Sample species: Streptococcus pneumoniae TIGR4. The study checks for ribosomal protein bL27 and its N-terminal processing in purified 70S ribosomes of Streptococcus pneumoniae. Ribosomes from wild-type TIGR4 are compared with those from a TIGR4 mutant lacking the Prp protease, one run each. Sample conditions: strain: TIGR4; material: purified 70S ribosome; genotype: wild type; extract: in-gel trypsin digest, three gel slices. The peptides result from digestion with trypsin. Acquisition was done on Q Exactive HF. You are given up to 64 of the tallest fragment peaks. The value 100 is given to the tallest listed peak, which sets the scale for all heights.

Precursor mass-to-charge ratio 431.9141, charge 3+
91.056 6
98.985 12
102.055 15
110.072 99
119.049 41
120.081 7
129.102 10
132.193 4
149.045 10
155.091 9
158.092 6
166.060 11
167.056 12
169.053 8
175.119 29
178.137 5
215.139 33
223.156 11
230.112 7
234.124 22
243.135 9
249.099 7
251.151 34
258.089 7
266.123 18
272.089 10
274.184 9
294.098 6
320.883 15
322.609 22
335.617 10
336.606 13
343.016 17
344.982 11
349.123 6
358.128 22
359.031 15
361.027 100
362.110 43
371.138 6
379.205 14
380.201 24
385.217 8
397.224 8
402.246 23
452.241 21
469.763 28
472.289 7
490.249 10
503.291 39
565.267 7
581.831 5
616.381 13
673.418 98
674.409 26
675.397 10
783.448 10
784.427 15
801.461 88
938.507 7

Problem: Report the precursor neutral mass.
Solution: Computed: 1292.720 Da. Method: (m/z − 1.00728) × 3.

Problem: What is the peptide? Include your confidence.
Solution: IELHQGLTQVR
ID confidence: 0.99

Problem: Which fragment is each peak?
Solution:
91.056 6 ?
98.985 12 ?
102.055 15 imm(E)
110.072 99 imm(H)
119.049 41 ?
120.081 7 ?
129.102 10 ?
132.193 4 ?
149.045 10 ?
155.091 9 ?
158.092 6 y1-NH3
166.060 11 ?
167.056 12 ?
169.053 8 ?
175.119 29 y1
178.137 5 ?
215.139 33 a2
223.156 11 ?
230.112 7 ?
234.124 22 ?
243.135 9 b2
249.099 7 ?
251.151 34 ?
258.089 7 ?
266.123 18 ?
272.089 10 ?
274.184 9 y2
294.098 6 ?
320.883 15 ?
322.609 22 ?
335.617 10 ?
336.606 13 ?
343.016 17 ?
344.982 11 ?
349.123 6 ?
358.128 22 ?
359.031 15 ?
361.027 100 ?
362.110 43 ?
371.138 6 ?
379.205 14 ?
380.201 24 ?
385.217 8 y3-NH3
397.224 8 ?
402.246 23 y3
452.241 21 ?
469.763 28 y8++
472.289 7 ?
490.249 10 ?
503.291 39 y4
565.267 7 ?
581.831 5 y10-H2O++
616.381 13 y5
673.418 98 ?
674.409 26 ?
675.397 10 ?
783.448 10 y7-H2O
784.427 15 y7-NH3
801.461 88 y7
938.507 7 y8

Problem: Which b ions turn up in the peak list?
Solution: b2.

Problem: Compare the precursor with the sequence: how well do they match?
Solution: The m/z calculates to 431.9140, so the error is +0.3 ppm.

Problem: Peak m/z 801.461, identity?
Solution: m/z 801.461 = y7; the last 7 residues (QGLTQVR), charge 1+.